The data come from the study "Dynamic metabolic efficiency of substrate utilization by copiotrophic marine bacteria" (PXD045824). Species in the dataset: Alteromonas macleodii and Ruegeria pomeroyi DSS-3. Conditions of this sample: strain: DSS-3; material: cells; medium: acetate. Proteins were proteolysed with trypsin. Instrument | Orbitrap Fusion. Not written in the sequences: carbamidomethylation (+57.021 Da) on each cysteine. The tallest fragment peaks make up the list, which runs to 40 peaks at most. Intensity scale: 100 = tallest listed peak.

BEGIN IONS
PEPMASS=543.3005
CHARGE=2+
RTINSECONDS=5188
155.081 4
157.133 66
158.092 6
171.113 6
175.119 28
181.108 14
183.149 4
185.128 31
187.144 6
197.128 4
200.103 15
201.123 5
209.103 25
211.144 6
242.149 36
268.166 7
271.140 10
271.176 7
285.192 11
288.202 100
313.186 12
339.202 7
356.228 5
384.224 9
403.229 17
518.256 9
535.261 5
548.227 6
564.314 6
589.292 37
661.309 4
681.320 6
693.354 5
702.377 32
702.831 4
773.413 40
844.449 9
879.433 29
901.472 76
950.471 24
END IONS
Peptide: ALGAALADDLR
Estimated probability: 0.99
Chemical formula: C46H80N14O16
Calculated monoisotopic mass: 1084.5877 Da
Precursor error: -1.1 ppm
Intensity explained: 75%
Cleavages seen: 9 of 10
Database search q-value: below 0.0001
From protein: Chromosome partition protein Smc (smc, Q5LNH7)
Position in protein: 526-536
Precursor neutral mass: 1084.586 Da
Order not fixed by the main ion series: A1-L2
Identified fragments: a2 = 157.133, y1-NH3 = 158.092, LG internal = 171.113, y1 = 175.119, b2 = 185.128, GAA internal = 200.103, b3 = 242.149, y2-NH3 = 271.176, a4 = 285.192, y2 = 288.202, b4 = 313.186, a5 = 356.228, b5 = 384.224, y3 = 403.229, y4 = 518.256, y5 = 589.292, y6 = 702.377, y7 = 773.413, y8 = 844.449, y9 = 901.472
Probably co-isolated: HAWEFELR [z=2] - b2 = 209.103, y4 = 564.314, y5 = 693.354, y6 = 879.433, y7 = 950.471